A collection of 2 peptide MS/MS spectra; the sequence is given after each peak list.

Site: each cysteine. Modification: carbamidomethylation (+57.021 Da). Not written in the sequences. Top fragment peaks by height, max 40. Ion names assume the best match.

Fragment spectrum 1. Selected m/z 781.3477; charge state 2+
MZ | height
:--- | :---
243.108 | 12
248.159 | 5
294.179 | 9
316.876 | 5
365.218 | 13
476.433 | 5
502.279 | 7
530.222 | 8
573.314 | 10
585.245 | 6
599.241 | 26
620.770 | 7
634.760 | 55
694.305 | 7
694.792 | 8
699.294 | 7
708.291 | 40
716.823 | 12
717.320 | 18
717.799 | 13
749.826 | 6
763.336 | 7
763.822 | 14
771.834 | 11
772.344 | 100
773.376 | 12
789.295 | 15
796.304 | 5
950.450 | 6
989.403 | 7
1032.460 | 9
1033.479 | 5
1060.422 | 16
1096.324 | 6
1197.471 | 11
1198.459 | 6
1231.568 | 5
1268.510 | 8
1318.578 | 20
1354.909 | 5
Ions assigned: y2 = 294.179 | y3 = 365.218 | y4 = 502.279 | y5 = 573.314 | y10 = 1032.460 | y13++ = 716.823 | b4 = 530.222 | b7 = 789.295 | b10 = 1060.422 | b11 = 1197.471 | b11++ = 599.241 | b12 = 1268.510 | b12++ = 634.760 | b13++ = 708.291 | b13-H2O++ = 699.294 | precursor-H2O++ = 772.344 | y13++ 13C = 717.320
Call: EREDSGDAEAHAFK - 0.99
Backbone bonds with an ion: 8 of 13
Precursor neutral mass: 1560.681 Da

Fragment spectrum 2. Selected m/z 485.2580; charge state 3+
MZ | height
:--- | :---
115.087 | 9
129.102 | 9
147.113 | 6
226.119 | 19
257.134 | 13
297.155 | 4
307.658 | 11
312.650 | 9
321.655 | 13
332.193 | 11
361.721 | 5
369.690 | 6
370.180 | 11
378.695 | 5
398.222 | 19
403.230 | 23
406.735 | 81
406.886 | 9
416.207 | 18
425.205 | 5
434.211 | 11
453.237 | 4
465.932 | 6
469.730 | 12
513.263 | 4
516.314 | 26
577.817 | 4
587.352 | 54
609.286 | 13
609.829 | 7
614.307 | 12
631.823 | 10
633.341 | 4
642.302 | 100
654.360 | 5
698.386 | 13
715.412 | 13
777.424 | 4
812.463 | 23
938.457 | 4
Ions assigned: y1 = 147.113 | y3 = 332.193 | y4 = 403.230 | y5 = 516.314 | y6 = 587.352 | y7 = 715.412 | y8 = 812.463 | y8++ = 406.735 | b4 = 416.207 | b5 = 513.263 | b5++ = 257.134 | b6 = 642.302 | b6++ = 321.655 | b7++ = 370.180 | b8++ = 434.211 | b9 = 938.457 | b9++ = 469.730 | y1-H2O = 129.102 | y7-NH3 = 698.386 | y8-NH3++ = 398.222 | b6-H2O++ = 312.650 | b8-H2O++ = 425.205 | a6 = 614.307 | internal PQ = 226.119 | internal PQA = 297.155
Call: MRAGPEPQALAGQK - 0.99
Backbone bonds with an ion: 9 of 13
Precursor neutral mass: 1452.752 Da

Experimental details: Recorded for this sample: run type: standard. Dissociation method: HCD. The sample consists of synthetic peptides.